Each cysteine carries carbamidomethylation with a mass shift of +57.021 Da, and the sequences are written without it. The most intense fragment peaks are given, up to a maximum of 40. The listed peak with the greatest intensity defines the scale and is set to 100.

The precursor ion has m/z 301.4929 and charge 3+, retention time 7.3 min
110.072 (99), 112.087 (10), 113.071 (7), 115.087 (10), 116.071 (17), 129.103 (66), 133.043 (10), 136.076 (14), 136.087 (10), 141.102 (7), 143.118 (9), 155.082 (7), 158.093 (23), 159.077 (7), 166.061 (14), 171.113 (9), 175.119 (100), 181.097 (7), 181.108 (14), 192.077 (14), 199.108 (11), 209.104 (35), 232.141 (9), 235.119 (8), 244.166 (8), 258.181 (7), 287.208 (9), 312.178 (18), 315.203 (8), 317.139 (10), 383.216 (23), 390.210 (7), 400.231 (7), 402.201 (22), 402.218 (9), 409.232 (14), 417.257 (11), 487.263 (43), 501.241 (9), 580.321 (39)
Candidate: VCRPGTGR
Certainty: 0.99
Modified residues: only the fixed ones | Monoisotopic mass: 901.4552 Da | Precursor mass error: +1.8 ppm | Explained intensity: 29% | Bonds covered: 5 of 7 | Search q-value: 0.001 | From protein: tRNA (guanine(6)-N(2))-methyltransferase THUMP3 (Thumpd3, P97770) | Protein's organism: Mus musculus | Measured neutral mass: 901.457 Da
Peak identities:
110.072 99 unknown
112.087 10 R-NH3 immonium
113.071 7 unknown
115.087 10 unknown
116.071 17 unknown
129.103 66 unknown
133.043 10 C(cam) immonium
136.076 14 unknown
136.087 10 unknown
141.102 7 unknown
143.118 9 unknown
155.082 7 unknown
158.093 23 y1-NH3
159.077 7 unknown
166.061 14 unknown
171.113 9 unknown
175.119 100 y1
181.097 7 unknown
181.108 14 unknown
192.077 14 unknown
199.108 11 unknown
209.104 35 unknown
232.141 9 y2
235.119 8 unknown
244.166 8 unknown
258.181 7 unknown
287.208 9 unknown
312.178 18 unknown
315.203 8 unknown
317.139 10 unknown
383.216 23 unknown
390.210 7 y4
400.231 7 unknown
402.201 22 y7++
402.218 9 unknown
409.232 14 unknown
417.257 11 unknown
487.263 43 y5
501.241 9 unknown
580.321 39 unknown

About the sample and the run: The biological source of the sample is Mus musculus. Conditions of this sample: strain: C57BL/6J; material: isolated lung alveolar type 2 cells; genotype: Sftpc I73T knock-in with Emc3 deletion in AT2 cells (I73T/CreERT;Emc3 flox/flox). Proteins were subjected to digestion with trypsin. Acquisition details: instrument Q Exactive HF, fragmentation HCD.